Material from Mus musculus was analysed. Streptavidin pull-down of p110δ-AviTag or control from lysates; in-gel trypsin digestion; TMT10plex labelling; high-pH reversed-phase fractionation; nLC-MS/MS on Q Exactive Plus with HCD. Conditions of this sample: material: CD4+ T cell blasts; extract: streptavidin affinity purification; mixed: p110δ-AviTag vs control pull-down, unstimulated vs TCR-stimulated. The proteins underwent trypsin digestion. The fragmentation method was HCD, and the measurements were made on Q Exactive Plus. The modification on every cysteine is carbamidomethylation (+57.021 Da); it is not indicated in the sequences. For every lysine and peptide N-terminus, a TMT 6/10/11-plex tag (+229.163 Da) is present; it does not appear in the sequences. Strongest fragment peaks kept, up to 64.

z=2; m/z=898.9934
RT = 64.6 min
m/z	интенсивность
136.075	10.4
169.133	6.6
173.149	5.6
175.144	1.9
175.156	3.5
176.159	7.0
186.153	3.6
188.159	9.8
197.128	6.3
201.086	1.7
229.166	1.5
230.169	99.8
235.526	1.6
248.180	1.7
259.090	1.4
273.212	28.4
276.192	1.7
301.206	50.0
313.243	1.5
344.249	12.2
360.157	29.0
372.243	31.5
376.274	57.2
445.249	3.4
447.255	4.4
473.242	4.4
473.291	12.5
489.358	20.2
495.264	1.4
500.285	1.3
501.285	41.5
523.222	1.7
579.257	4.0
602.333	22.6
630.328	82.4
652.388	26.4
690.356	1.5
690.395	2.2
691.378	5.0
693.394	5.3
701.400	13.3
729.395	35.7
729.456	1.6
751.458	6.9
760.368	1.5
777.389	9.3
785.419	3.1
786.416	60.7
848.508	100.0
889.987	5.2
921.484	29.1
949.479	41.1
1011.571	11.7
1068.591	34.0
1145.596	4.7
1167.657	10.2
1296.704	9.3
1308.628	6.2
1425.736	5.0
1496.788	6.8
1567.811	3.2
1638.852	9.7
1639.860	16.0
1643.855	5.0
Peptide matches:
1. AAEEVGYPVM(diox)IK | probable, 90%
Bond coverage: 11 of 11
Source protein: Acetyl-CoA carboxylase 1 (Acaca, Q5SWU9)
Residues: 299-310
Fragment assignments: {"immonium Y": 136.08, "int. PV-CO": 169.13, "int. PV": 197.13, "int. AE": 201.09, "cleaved tag": 230.17, "int. EE": 259.09, "a1": 273.21, "b1": 301.21, "a2": 344.25, "int. PVM(diox)": 360.16, "b2": 372.24, "y1": 376.27, "int. PVM(diox)I": 473.24, "a3": 473.29, "y2": 489.36, "b3": 501.29, "int. YPVM(diox)": 523.22, "a4": 602.33, "b4": 630.33, "y3": 652.39, "a5": 701.40, "b5": 729.40, "y4": 751.46, "b6": 786.42, "y5": 848.51, "prec-H2O++": 889.99, "a7": 921.48, "b7": 949.48, "y6": 1011.57, "y7": 1068.59, "b9": 1145.60, "y8": 1167.66, "y9": 1296.70, "b10": 1308.63, "y10": 1425.74, "y11": 1496.79}